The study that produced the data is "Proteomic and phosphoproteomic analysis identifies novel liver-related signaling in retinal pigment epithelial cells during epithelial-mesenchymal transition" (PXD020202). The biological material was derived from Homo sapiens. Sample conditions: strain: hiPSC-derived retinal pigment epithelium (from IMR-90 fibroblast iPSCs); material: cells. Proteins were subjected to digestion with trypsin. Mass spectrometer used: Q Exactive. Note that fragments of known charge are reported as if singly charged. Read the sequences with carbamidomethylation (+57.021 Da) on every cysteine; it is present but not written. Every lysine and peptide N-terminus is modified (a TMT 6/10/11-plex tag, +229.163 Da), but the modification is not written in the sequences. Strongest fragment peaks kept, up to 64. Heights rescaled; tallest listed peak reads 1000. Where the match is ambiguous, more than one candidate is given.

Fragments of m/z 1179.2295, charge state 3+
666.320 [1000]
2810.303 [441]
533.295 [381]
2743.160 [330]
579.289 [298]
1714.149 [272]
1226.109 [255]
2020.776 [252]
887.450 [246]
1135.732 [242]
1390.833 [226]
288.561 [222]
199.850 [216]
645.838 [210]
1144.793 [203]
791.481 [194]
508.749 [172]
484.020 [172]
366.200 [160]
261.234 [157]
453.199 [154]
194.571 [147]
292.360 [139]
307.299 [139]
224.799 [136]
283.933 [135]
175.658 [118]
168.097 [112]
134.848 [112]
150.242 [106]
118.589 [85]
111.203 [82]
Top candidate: AMTPEQEETASLLSSVTQGMESAYVSPSGYR
Certainty: 60%
Other candidates: something unlisted - 40%
Neutral mass: 3534.667 Da
Labelled peaks: b3 533.295 | y5 579.289 | y6 666.320 | b6 887.450